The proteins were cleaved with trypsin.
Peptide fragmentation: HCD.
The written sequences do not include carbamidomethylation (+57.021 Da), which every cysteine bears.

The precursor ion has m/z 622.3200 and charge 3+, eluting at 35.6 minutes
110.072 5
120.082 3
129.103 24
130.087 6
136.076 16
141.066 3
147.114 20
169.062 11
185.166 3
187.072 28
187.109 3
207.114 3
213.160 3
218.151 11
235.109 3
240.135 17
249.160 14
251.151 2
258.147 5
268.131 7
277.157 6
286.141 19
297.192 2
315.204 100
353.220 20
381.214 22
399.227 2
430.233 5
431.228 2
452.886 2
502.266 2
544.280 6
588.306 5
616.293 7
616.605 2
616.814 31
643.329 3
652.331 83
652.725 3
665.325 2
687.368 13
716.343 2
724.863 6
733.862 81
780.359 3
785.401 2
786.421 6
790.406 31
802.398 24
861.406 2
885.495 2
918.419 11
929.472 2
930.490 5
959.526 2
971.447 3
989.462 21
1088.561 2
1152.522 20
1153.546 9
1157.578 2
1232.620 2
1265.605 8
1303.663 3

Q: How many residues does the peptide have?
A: Number of residues: 19.

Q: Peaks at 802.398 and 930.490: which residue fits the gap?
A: The peaks are 128.092 apart, matching lysine (K) with residue mass 128.095.

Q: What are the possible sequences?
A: EGVLYAGSGTKN[Deamidated]GSLDPAK
Assignment confidence: 99%

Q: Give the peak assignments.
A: 147.11 is y1 | 218.15 is y2 | 315.20 is y3 | 430.23 is y4 | 687.37 is y7 | 802.40 is y8 | 930.49 is y9 | 1088.56 is y11 | 588.31 is y12^2 | 1232.62 is y13 | 616.81 is y13^2 | 1303.66 is y14 | 652.33 is y14^2 | 733.86 is y15^2 | 790.41 is y16^2 | 187.07 is b2 | 286.14 is b3 | 399.23 is b4 | 129.10 is y1-18 | 130.09 is y1-17 | 297.19 is y3-18 | 1157.58 is y12-18 | 643.33 is y14-18^2 | 724.86 is y15-18^2 | 169.06 is b2-18 | 268.13 is b3-18 | 381.21 is b4-18 | 544.28 is b5-18 | 258.15 is a3 | 185.17 is int(VL-28) | 207.11 is int(YA-28) | 213.16 is int(VL) | 235.11 is int(YA) | 249.16 is int(LY-28) | 277.16 is int(LY) | 136.08 is Y immonium

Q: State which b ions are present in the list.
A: b2, b3 and b4.

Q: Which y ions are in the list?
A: y1, y2, y3, y4, y7, y8, y9, y11, y12, y13, y14, y15 and y16.